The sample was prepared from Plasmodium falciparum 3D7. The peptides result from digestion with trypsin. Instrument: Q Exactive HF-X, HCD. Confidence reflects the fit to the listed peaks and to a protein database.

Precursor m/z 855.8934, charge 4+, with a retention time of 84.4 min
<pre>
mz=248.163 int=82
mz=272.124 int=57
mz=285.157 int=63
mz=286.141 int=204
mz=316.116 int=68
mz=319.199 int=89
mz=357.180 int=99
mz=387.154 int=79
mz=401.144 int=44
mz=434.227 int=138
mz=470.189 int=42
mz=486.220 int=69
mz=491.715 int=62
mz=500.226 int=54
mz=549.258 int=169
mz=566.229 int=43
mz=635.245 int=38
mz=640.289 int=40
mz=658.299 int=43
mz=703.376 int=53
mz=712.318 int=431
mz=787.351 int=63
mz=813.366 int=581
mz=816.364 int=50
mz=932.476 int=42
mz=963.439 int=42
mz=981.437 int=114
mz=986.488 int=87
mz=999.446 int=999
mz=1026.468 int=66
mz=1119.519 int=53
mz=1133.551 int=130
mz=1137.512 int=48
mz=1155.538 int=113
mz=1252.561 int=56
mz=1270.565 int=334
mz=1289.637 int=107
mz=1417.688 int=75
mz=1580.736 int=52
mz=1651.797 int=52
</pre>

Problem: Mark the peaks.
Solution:
248.163,y2 +TK
319.199,y3 +A
434.227,y4 +D
549.258,y5 +D
712.318,y6 +Y
813.366,y7 +T
999.446,y8 +W
500.226,y8^2
1155.538,y10 +GV
1270.565,y11 +D
286.141,b3 +AVD
357.180,b4 +A
486.220,b5 +E
658.299,b7 +TA
787.351,b8 +E
986.488,b10 +KA
1133.551,b11 +F
1289.637,b12 +K(fo)
1417.688,b13 +Q
1651.797,b15 +YA
1026.468,b19^2
981.437,y8-18
491.715,y8-17^2
1137.512,y10-18
1252.561,y11-18
640.289,b7-18
272.124,int GVD
285.157,int K(fo)Q
316.116,int DAE
401.144,int NDNG
566.229,int WTYD

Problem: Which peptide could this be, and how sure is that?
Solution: AVDAETAEKAFK(fo)QYANDNGVDGVWTYDDATK [high, 90%]

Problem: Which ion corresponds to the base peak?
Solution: At m/z 999.446: y8, corresponding to the last 8 residues (WTYDDATK), charge 1+.

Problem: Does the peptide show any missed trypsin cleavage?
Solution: missed=1; after K9.